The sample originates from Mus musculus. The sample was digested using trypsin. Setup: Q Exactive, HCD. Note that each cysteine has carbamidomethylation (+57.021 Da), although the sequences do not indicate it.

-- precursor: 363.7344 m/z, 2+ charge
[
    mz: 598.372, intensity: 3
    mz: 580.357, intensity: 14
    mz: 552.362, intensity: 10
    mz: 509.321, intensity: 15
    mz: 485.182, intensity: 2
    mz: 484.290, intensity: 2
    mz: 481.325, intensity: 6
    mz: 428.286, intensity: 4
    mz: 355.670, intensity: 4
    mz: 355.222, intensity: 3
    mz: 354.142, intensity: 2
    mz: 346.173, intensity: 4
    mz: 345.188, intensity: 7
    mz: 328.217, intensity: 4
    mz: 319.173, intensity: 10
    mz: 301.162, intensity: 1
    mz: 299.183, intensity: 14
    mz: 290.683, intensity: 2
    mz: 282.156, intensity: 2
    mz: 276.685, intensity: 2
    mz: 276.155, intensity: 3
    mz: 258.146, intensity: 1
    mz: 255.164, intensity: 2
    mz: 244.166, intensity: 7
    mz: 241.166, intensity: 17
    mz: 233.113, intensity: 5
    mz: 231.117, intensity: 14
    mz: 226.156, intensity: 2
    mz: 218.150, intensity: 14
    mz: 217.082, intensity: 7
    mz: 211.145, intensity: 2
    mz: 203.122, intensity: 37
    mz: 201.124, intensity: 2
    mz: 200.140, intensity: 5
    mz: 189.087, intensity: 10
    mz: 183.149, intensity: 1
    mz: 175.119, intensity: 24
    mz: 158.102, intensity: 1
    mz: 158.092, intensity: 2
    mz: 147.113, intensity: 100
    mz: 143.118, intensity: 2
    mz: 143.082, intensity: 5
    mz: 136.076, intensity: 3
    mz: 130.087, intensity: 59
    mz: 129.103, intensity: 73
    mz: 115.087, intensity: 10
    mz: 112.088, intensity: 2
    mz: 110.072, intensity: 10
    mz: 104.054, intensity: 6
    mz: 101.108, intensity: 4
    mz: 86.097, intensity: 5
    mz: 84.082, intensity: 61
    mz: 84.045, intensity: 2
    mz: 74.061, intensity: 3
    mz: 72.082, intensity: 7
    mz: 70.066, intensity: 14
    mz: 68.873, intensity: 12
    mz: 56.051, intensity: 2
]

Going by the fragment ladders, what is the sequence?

Precursor (2+) at m/z 363.7344: neutral mass 725.454 Da.

Starting from water plus a proton (19.018), the y series reads from the C-terminus:
y1 147.113: +128.095 = K
y2 218.150: +71.037 = A
y4 428.286: +210.136 = a gap that fits L/I + P (order open)
Remainder from the last y ion to MH+: 298.18 = a stretch of undetermined residues

b series (read from the N-terminus; start 1.007, a proton):
b2 143.082: +142.075 = a gap consistent with A + A
b3 299.183: +156.101 = R
b5 509.321: +210.138 = a gap that fits L/I + P (order open)
b6 580.357: +71.036 = A
Subtract the last b ion from the whole peptide (MH+, less water): 128.09 = K

Partial sequence: [142.075 Da]R[210.138 Da]AK.

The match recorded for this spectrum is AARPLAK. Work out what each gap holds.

Gap 142.075 -> AA (142.074)
Gap 210.138 -> PL (210.137)
Whole peptide: calculated 725.455 Da, measured 725.454.

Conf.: 0.95
Peaks accounted for:
mz,ion
147.113,y1
218.150,y2
428.286,y4
328.217,y6^2+
143.082,b2
299.183,b3
509.321,b5
255.164,b5^2+
580.357,b6
290.683,b6^2+
129.103,y1-H2O
130.087,y1-NH3
200.140,y2-H2O
201.124,y2-NH3
282.156,b3-NH3
115.087,a2
481.325,a5
552.362,a6
355.222,precursor-NH3^2+
183.149,int PL-CO
211.145,int PL
70.066,P immonium
84.082,K-NH3 immonium
86.097,L/I immonium
101.108,K immonium
112.088,R-NH3 immonium